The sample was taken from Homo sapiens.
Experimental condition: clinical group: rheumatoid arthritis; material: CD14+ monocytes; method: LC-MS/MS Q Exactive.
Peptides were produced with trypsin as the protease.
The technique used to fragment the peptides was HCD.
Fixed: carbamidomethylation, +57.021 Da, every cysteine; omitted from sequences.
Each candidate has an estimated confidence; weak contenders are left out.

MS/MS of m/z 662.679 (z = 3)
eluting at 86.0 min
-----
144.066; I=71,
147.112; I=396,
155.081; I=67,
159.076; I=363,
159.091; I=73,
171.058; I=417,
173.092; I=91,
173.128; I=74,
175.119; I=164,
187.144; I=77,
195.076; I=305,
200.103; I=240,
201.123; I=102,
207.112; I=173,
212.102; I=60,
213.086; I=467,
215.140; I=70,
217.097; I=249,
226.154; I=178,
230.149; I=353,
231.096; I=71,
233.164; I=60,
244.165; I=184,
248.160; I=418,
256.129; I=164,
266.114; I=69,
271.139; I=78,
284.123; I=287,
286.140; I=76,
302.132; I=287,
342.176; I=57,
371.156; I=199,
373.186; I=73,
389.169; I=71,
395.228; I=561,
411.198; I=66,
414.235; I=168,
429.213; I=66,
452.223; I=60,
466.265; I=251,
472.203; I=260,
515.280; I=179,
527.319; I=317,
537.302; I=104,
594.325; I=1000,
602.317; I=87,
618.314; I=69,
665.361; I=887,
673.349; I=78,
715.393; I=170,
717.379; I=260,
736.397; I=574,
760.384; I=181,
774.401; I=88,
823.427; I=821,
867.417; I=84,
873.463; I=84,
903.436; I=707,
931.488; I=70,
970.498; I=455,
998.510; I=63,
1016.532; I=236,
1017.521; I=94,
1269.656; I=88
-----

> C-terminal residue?
K, lysine.

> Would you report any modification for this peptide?
Yes, the peptide has acetylation on the N-terminus.

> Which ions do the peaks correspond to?
147.112 is y1, 248.160 is y2, 395.228 is y3, 466.265 is y4, 537.302 is y5, 594.325 is y6, 665.361 is y7, 736.397 is y8, 823.427 is y9, 970.498 is y10, 1269.656 is y13, 144.066 is b1, 231.096 is b2, 302.132 is b3, 389.169 is b4, 618.314 is b6, 717.379 is b7, 774.401 is b8, 903.436 is b9, 452.223 is b9^2+, 1016.532 is b10, 230.149 is y2-18, 213.086 is b2-18, 284.123 is b3-18, 371.156 is b4-18, 472.203 is b5-18, 998.510 is b10-18, 159.076 is internal SA, 200.103 is internal AAG, 271.139 is internal AAGA, 286.140 is internal VGE, 414.235 is internal KVGE

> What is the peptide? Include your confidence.
[+42.0106]-TSASTKVGEIFSAAGAAFTK
Posterior probability: 99%

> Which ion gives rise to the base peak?
Ion y6 is the peak at m/z 594.325: the last 6 residues (GAAFTK), charge 1+.

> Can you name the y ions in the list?
y1, y2, y3, y4, y5, y6, y7, y8, y9, y10 and y13.

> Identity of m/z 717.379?
m/z: 717.379 | Ion: b7 | Description: the first 7 residues (TSASTKV), charge 1+

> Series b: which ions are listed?
b1, b2, b3, b4, b6, b7, b8, b9 and b10.